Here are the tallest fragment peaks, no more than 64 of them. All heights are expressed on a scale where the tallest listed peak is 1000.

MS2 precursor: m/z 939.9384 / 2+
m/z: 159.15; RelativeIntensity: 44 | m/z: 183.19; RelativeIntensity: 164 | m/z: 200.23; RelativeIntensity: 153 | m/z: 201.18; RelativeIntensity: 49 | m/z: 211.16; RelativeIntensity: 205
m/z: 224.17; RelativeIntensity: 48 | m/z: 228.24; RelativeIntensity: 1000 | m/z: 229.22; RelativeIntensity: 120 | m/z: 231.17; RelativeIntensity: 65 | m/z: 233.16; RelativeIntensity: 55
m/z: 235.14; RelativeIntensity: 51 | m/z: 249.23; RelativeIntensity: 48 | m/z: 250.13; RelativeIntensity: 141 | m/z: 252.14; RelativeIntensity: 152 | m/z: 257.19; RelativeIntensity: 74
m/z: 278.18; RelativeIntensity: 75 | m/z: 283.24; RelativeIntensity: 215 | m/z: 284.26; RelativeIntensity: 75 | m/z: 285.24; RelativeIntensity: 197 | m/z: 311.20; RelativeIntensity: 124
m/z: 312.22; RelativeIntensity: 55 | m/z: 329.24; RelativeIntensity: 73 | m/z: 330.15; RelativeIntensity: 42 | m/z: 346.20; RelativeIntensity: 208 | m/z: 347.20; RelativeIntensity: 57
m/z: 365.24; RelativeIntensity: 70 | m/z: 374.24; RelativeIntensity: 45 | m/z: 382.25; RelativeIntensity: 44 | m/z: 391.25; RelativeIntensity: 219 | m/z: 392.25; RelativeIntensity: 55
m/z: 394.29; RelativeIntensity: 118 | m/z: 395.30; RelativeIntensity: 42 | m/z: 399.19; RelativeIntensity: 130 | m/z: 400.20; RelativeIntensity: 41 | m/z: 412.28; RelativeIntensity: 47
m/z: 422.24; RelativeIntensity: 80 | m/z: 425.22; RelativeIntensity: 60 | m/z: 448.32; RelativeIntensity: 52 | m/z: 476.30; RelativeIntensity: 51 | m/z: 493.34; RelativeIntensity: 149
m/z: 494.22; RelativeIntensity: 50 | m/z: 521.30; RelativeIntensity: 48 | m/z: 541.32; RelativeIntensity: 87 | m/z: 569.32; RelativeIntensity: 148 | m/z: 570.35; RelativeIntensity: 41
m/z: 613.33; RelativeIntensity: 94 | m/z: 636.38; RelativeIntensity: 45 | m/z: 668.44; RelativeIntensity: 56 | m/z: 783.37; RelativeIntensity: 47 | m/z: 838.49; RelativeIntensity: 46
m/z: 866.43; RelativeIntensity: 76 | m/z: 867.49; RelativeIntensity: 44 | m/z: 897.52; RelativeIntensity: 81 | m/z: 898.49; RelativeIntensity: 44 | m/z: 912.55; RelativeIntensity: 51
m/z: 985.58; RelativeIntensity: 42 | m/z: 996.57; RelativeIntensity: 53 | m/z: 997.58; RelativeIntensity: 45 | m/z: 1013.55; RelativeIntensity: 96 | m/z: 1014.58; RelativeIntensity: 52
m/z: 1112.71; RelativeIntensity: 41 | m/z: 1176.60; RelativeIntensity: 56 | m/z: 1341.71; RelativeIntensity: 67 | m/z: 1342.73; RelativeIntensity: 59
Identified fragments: 200.23 a2+; 211.16 b2-NH3+; 228.24 b2+; 311.20 y2-H2O+; 329.24 y2+; 374.24 b3-NH3+; 391.25 b3+; 392.25 b3+ M+1; 476.30 y3+; 521.30 b4-NH3+; 613.33 y4+; 866.43 b7-NH3+; 867.49 b7-NH3+ M+1; 897.52 y7+; 898.49 y7+ M+1; 996.57 y8+; 1341.71 y11+; 1342.73 y11+ M+1
Candidate sequences:
- LNYFTEDVGLNHFYF (0.99)
PTMs: none; Elemental formula: C91H119N19O25; Monoisotopic mass: 1877.8625 Da; Precursor mass error: -0.1 ppm; Matched intensity: 40%; Cleavages seen: 8 of 14; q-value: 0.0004; Source protein: Hexamerin 70b (Hex70b, Q6J4Q1); Residues: 219-233

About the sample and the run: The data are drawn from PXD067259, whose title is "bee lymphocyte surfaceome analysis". organism=Apis mellifera. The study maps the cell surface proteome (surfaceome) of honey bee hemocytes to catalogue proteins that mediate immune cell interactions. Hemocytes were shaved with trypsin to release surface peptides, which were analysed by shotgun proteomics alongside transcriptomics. Sample details: material: hemocytes; extract: cell-surface tryptic shaving peptides. The protease used was trypsin. The fragmentation method was HCD, and the measurements were made on Orbitrap Exploris 240. Low-resolution MS/MS; allow 0.5 m/z on fragment masses.